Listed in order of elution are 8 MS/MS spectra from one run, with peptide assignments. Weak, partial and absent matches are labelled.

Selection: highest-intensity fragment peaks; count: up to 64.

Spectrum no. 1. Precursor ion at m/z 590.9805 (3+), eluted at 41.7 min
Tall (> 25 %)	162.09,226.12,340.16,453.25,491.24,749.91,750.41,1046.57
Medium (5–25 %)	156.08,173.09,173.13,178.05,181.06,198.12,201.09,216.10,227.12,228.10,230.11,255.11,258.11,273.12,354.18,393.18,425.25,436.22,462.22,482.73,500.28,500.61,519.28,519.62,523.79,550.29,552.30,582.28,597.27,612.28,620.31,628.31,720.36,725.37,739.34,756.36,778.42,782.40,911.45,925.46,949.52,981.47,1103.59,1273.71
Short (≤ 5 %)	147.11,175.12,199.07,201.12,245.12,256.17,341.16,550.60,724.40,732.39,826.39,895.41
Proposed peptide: (+57.02)-SQPQNLPPQQAHQLK
Estimated confidence: 0.70
Close rivals: anything else (0.30)
Precursor neutral mass: 1769.920 Da
Ion assignments:
y1: 147.11
a2: 245.12
b2-H2O: 255.11
b2: 273.12
int. PQN: 340.16
int. QPQ: 354.18
int. PQNL: 453.25
y13^3: 500.28
y13^3 M+1: 500.61
y9^2: 523.79
b5: 612.28
y6: 724.40
y13^2: 749.91
y13^2 M+1: 750.41
y8: 949.52
y9: 1046.57
y11: 1273.71

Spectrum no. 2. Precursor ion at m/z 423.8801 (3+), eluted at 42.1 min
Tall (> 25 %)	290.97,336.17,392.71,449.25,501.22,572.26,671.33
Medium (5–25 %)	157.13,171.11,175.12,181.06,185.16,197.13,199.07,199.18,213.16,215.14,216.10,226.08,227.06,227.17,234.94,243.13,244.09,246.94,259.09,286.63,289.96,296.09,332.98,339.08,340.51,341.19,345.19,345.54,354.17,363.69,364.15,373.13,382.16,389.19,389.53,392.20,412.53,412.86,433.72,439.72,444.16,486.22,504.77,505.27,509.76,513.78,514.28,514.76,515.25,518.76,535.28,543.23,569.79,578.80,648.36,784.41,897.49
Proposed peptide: NEELLVAC(+57.02)H(+57.02)K
Estimated confidence: 0.75
Close rivals: anything else (0.25)
Precursor neutral mass: 1268.618 Da
Ion assignments:
int. VA: 171.11
int. LV-CO: 185.16
int. LL-CO: 199.18
int. LV: 213.16
int. EL-CO: 215.14
a2: 216.10
b2-H2O: 226.08
b2-NH3: 227.06
int. LL: 227.17
int. EL: 243.13
b2: 244.09
int. EE: 259.09
y4^2: 286.63
y5^2: 336.17
y2: 341.19
b3: 373.13
y6^2: 392.71
y7^2: 449.25
b4: 486.22
y3: 501.22
y8-H2O^2: 504.77
y8-H2O^2 M+1: 505.27
y9-NH3^2: 569.79
y4: 572.26
y5: 671.33
y6: 784.41
y7: 897.49

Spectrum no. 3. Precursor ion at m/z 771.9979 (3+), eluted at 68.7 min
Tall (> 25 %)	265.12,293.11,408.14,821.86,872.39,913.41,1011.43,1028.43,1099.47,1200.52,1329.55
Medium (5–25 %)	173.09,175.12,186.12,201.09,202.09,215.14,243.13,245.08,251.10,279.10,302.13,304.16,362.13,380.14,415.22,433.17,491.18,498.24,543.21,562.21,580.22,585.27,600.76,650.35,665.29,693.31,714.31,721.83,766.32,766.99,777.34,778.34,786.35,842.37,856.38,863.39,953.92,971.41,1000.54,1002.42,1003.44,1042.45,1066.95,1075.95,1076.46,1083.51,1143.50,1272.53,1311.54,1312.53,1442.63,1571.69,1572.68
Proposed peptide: YEDYTAEIETADAQESH(+57.02)ER
Estimated confidence: 0.75
Close rivals: anything else (0.25)
Precursor neutral mass: 2312.972 Da
Ion assignments:
int. TA: 173.09
y1: 175.12
int. AE: 201.09
int. EI-CO: 215.14
int. EI: 243.13
int. ED: 245.08
int. DY-CO: 251.10
a2: 265.12
int. DY: 279.10
b2: 293.11
int. TAE: 302.13
y2: 304.16
a3: 380.14
b3: 408.14
int. TAEI: 415.22
y3: 498.24
y4: 585.27
y10^2: 600.76
y11^2: 665.29
y5: 714.31
y12^2: 721.83
prec-NH3^3: 766.32
y13-H2O^2: 777.34
y13^2: 786.35
y14^2: 821.86
y6: 842.37
y15-H2O^2: 863.39
y15^2: 872.39
y7: 913.41
y16^2: 953.92
y17-H2O^2: 1002.42
y17^2: 1011.43
y8: 1028.43
y18-H2O^2: 1066.95
y18^2: 1075.95
y18^2 M+1: 1076.46
y9: 1099.47
y10: 1200.52
y11-H2O: 1311.54
y11-NH3: 1312.53
y11: 1329.55
y12: 1442.63
y13: 1571.69

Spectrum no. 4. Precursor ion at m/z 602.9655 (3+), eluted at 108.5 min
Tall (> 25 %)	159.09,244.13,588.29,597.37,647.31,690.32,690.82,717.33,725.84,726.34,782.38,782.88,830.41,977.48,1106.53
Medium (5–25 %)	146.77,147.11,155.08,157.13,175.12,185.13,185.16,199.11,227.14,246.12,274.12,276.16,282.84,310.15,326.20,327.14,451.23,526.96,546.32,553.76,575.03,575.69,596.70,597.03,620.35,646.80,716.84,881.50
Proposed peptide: SGVIASWEFLEHFER
Estimated confidence: 0.99
Share of listed intensity explained: 72%; Precursor neutral mass: 1805.875 Da
Ion assignments:
int. IA-CO: 157.13
imm W: 159.09
y1: 175.12
int. IA: 185.13
b3: 244.13
int. SW-CO: 246.12
int. SW: 274.12
y3: 451.23
y8^2: 553.76
y4: 588.29
y9^2: 646.80
y9^2 M+1: 647.31
y10^2: 690.32
y10^2 M+1: 690.82
y11-H2O^2: 716.84
y5: 717.33
y11^2: 725.84
y11^2 M+1: 726.34
y12^2: 782.38
y12^2 M+1: 782.88
b8: 830.41
b9: 977.48
y8: 1106.53

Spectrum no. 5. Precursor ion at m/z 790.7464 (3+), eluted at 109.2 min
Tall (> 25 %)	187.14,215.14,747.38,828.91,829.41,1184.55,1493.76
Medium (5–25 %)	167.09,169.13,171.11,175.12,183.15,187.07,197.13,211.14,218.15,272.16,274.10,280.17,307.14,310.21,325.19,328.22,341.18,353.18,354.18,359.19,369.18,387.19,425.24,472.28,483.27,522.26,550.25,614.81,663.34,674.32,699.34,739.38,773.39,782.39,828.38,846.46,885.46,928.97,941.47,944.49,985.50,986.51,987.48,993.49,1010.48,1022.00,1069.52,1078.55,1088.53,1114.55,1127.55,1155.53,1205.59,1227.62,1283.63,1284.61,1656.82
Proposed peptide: TLLGESLYPLVDQIESEH(+57.02)AAK
Estimated confidence: 0.70
Close rivals: anything else (0.30)
Precursor neutral mass: 2369.217 Da
Ion assignments:
int. LG: 171.11
int. PL-CO: 183.15
int. GE: 187.07
a2: 187.14
b2-H2O: 197.13
int. PL: 211.14
b2: 215.14
y2: 218.15
y3-NH3: 272.16
int. GES: 274.10
b3-H2O: 310.21
b3: 328.22
int. LGES: 387.19
int. PLVD: 425.24
y4: 483.27
y6: 699.34
y13^2: 747.38
y7: 828.38
y14^2: 828.91
y14^2 M+1: 829.41
y15^2: 885.46
y16^2: 928.97
y8: 941.47
y17^2: 993.49
y18^2: 1022.00
y9: 1069.52
y19^2: 1078.55
y10: 1184.55
y11: 1283.63
y13: 1493.76
y14: 1656.82

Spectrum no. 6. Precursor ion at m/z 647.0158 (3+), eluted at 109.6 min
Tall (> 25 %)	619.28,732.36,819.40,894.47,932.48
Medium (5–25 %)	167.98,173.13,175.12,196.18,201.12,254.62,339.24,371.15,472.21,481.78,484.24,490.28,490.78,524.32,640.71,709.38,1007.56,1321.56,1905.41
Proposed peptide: GQKPLPGTDIISLFED(-18.01)AR
Estimated confidence: 0.30
Close rivals: GQKPLPGTDIISLFE(-18.01)DAR (0.10); anything else (0.60)
Too few site-determining ions to place the modification firmly.
Precursor neutral mass: 1938.026 Da
Ion assignments, assuming the first:
int. IS-CO: 173.13
y1: 175.12
int. IS: 201.12
int. KPL: 339.24
int. PGTD: 371.15
y4: 472.21
int. PGTDI: 484.24
b5: 524.32
y5: 619.28
y6: 732.36
y7: 819.40
b9: 894.47
y8: 932.48
b10: 1007.56

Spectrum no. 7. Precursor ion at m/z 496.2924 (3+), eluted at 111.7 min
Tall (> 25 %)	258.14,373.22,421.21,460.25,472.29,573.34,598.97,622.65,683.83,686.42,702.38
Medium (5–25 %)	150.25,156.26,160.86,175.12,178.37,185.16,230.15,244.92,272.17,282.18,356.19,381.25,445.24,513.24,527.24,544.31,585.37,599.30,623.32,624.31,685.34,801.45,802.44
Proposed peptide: (+57.02)-TVYPLAVILSPTR
Estimated confidence: 0.70
Close rivals: anything else (0.30)
Precursor neutral mass: 1485.855 Da
Ion assignments:
y1: 175.12
a2: 230.15
b2: 258.14
int. PLA: 282.18
y3-NH3: 356.19
y3: 373.22
int. PLAV: 381.25
b3: 421.21
int. YPLA: 445.24
y4: 460.25
y5: 573.34
y6: 686.42
b6: 702.38
b7: 801.45

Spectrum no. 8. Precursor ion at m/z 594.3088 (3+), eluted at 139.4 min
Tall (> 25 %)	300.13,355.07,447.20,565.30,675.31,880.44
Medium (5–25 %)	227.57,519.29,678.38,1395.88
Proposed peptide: (+57.02)-NQFLDLLSDIGFVDK
Estimated confidence: 0.40
Close rivals: anything else (0.60)
Precursor neutral mass: 1779.905 Da
Ion assignments:
b2: 300.13
b3: 447.20
y5: 565.30
b5: 675.31
y6: 678.38
y8: 880.44

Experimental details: The analysed material came from Arabidopsis thaliana. The study determines the structure and flexibility of the plant TPLATE endocytic complex by integrative structural approaches including crosslinking mass spectrometry. Proteins were cut into peptides with trypsin.